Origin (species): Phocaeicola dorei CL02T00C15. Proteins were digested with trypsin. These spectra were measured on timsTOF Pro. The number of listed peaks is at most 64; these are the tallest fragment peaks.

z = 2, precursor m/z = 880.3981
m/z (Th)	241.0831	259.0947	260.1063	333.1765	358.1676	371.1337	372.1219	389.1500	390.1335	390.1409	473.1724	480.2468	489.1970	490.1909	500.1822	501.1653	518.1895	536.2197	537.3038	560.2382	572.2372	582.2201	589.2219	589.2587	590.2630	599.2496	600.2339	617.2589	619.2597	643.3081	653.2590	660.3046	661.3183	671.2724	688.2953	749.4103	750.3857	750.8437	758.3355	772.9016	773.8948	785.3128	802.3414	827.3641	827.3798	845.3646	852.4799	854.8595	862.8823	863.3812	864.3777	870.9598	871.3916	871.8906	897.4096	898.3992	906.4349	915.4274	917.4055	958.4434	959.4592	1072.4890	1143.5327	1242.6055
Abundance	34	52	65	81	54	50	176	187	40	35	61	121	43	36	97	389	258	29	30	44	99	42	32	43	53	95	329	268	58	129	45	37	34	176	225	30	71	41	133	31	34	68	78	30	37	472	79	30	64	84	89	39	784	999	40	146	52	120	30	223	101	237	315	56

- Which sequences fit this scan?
  * QMEEVANISDYFADK (confidence 99%)

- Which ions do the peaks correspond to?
  internal EE-H2O at 241.0831 | internal EE at 259.0947 | b2 at 260.1063 | y3 at 333.1765 | b3-H2O at 371.1337 | b3-NH3 at 372.1219 | b3 at 389.1500 | internal MEE at 390.1335 | y4 at 480.2468 | b4-H2O at 500.1822 | b4-NH3 at 501.1653 | b4 at 518.1895 | b5-H2O at 599.2496 | b5-NH3 at 600.2339 | b5 at 617.2589 | y5 at 643.3081 | a6 at 660.3046 | b6-NH3 at 671.2724 | b6 at 688.2953 | y13^2+ at 750.8437 | y6 at 758.3355 | b7-NH3 at 785.3128 | b7 at 802.3414 | y7-H2O at 827.3641 | y7 at 845.3646 | p-H2O^2+ at 871.3916 | p-NH3^2+ at 871.8906 | b8-H2O at 897.4096 | b8-NH3 at 898.3992 | b8 at 915.4274 | y8 at 958.4434 | y9 at 1072.4890 | y10 at 1143.5327 | y11 at 1242.6055

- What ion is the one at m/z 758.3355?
  The identity of the m/z 758.3355 peak is y6: the last 6 residues (DYFADK), charge 1+.